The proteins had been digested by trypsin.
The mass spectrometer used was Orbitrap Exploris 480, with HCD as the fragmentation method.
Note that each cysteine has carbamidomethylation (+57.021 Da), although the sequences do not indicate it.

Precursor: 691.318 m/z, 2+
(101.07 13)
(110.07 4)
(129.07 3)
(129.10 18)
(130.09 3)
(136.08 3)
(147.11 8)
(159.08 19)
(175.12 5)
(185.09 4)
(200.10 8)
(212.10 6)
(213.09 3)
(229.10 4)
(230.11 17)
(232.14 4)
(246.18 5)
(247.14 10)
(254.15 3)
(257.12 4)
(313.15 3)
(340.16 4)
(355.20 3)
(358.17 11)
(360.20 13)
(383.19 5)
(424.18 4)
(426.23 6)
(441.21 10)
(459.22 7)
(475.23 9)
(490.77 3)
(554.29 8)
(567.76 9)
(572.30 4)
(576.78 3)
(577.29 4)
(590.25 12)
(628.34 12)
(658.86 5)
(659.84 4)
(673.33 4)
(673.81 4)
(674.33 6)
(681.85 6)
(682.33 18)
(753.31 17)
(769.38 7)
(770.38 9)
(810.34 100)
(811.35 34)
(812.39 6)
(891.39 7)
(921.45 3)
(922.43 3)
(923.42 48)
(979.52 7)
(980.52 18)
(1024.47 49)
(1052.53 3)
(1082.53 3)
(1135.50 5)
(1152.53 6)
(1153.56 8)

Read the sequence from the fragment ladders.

Since the precursor at m/z 691.318 has charge 2+, its neutral mass is 1380.621 Da.

The y series goes from the C-terminus, and its starting value is water plus a proton (19.018):
y1 175.12: +156.10 = R
y2 232.14: +57.02 = G
y3 360.20: +128.06 = Q
y4 475.23: +115.03 = D
y5 590.25: +115.02 = D
y6 753.31: +163.06 = Y
y7 810.34: +57.03 = G
y8 923.42: +113.08 = L/I
y9 1024.47: +101.05 = T
y10 1152.53: +128.06 = Q
Whole peptide (MH+) minus the last y ion: 229.10 = maybe Q + T; order not shown

b series, read from the N-terminus, beginning at a proton (1.007):
b2 159.08: +158.07 = maybe A + S, or G + T; order not shown
b3 230.11: +71.03 = A
b4 358.17: +128.06 = Q
b5 459.22: +101.05 = T
b6 572.30: +113.08 = L/I

Together the steps give {158.07}AQTLGYDDQGR, with each open stretch written as its mass. I and L are not distinguished.

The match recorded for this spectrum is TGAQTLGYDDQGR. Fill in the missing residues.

The gap of 158.07 is TG, calculated 158.069.
The peptide's calculated mass is 1380.627 Da.

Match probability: 99%
Matched peaks:
m/z 810.34: y7
m/z 1024.47: y9
m/z 923.42: y8
m/z 159.08: b2
m/z 230.11: b3
m/z 753.31: y6
m/z 360.20: y3
m/z 101.07: immonium Q
m/z 590.25: y5
m/z 358.17: b4
m/z 441.21: b5-H2O
m/z 475.23: y4
m/z 567.76: y10-H2O²⁺
m/z 200.10: internal AQ
m/z 554.29: b6-H2O
m/z 459.22: b5
m/z 212.10: b3-H2O
m/z 1152.53: y10
m/z 1135.50: y10-NH3
m/z 175.12: y1
m/z 257.12: internal GAQ
m/z 340.16: b4-H2O
m/z 572.30: b6
m/z 232.14: y2
m/z 129.07: internal GA
m/z 136.08: immonium Y